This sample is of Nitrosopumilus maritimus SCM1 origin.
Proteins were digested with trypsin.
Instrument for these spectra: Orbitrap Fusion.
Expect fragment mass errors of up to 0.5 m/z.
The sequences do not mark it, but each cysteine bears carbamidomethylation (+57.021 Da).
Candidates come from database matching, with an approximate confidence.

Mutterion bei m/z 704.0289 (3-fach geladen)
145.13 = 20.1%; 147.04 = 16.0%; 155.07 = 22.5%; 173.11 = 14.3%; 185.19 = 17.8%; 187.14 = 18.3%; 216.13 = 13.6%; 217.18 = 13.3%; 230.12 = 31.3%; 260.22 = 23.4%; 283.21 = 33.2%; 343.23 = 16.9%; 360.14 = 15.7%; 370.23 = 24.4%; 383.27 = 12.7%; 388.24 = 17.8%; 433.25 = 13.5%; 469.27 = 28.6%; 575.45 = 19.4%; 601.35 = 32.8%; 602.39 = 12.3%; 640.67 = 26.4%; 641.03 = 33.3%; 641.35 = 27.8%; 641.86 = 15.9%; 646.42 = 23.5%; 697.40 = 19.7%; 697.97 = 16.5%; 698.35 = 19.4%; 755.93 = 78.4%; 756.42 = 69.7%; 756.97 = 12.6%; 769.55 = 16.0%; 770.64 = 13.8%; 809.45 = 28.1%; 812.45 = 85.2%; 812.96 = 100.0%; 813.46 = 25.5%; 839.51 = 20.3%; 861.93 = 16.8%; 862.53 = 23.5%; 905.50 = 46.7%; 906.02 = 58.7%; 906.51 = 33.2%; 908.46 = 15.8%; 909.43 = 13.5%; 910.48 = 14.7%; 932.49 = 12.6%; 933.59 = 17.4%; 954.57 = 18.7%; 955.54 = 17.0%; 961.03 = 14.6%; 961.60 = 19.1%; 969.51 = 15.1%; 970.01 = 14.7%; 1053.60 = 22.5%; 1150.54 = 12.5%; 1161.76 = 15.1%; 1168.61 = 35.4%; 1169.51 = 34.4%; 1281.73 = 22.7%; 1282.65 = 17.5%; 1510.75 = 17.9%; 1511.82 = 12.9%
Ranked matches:
1) ATQSVITQLDVDHTPDEIK - near certain
Modified residues: none | Molecular formula: C90H148N24O34 | Intensity explained: 37% | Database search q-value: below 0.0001 | Protein: Sulfite reductase (Ferredoxin) (Nmar_0679, A9A486) | Residues: 291-309
Fragment matches: 145.13 -> a2; 147.04 -> y1; 155.07 -> b2-H2O; 173.11 -> b2; 260.22 -> y2; 283.21 -> b3-H2O; 370.23 -> b4-H2O; 388.24 -> b4; 469.27 -> b5-H2O; 601.35 -> y5; 602.39 -> y5 isotope; 641.35 -> y11++; 812.45 -> y14++; 839.51 -> y7; 905.50 -> y16++; 954.57 -> y8; 969.51 -> y17++; 1053.60 -> y9; 1168.61 -> y10; 1281.73 -> y11; 1282.65 -> y11 isotope; 1510.75 -> y13; 1511.82 -> y13 isotope